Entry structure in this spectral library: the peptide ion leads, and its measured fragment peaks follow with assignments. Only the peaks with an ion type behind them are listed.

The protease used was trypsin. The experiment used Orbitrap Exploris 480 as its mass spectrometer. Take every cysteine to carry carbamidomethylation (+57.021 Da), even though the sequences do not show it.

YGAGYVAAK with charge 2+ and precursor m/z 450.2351
> 136.076  100% <imm(Y)>
> 147.113  7% <y(1)>
> 193.098  9% <a(2)>
> 221.092  16% <b(2)>
> 289.186  10% <y(3)>
> 388.254  5% <y(4)>
> 608.345  9% <y(6)>
> 679.378  5% <y(7)>
> 736.397  18% <y(8)>
Confidence: confident, 99%

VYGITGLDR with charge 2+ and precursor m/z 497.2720
> 136.076  73% <imm(Y)>
> 175.118  14% <y(1)>
> 235.143  78% <a(2)>
> 263.140  15% <b(2)>
> 320.160  10% <b(3)>
> 561.299  39% <y(5)>
> 731.405  100% <y(7)>
> 894.478  33% <y(8)>
Confidence: confident, 99%